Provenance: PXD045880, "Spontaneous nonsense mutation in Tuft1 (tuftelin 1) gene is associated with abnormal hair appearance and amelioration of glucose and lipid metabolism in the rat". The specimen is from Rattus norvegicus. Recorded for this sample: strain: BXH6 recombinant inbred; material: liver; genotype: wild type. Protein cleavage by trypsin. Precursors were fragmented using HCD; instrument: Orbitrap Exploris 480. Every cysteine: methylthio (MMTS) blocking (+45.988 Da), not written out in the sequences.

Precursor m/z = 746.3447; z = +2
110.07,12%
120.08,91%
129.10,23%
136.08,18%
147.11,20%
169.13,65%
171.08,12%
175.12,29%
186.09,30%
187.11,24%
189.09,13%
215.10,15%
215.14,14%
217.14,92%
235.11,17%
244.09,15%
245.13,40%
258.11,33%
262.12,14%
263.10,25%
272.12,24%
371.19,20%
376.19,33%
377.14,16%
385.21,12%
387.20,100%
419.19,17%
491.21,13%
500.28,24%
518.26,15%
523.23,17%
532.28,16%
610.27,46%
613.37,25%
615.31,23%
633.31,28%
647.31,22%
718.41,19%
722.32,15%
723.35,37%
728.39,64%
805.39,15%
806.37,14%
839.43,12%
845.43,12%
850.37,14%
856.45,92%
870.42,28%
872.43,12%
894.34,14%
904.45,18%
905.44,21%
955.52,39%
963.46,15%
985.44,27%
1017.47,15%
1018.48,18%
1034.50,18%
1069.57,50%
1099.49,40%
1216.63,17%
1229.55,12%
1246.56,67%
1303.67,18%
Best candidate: DVNEAIQWMEEK
Est. probability: 90%
Could also be: nothing close
Modifications: none | Chemical formula: C64H98N16O23S | Monoisotopic mass: 1490.6711 Da | Source protein: Spectrin alpha chain, erythrocytic 1 (Spta1, D4A678) | Species: Rattus norvegicus | Neutral mass: 1490.675 Da | Order not fixed by the main ion series: D1-V2, N3-E4, W8-E11
Matched peaks: 129.10 [y1-H2O], 147.11 [y1], 187.11 [a2], 215.10 [b2], 722.32 [y5], 850.37 [y6], 963.46 [y7], 1017.47 [y8-NH3], 1018.48 [y8-NH3 isotope], 1034.50 [y8]
Likely interfering peptide: LMFNDFLSSSSDK/2 at m/z 745.85, with 245.13 [b2], 523.23 [y5], 610.27 [y6], 723.35 [y7], 870.42 [y8], 985.44 [y9], 1099.49 [y10], 1229.55 [b11], 1246.56 [y11]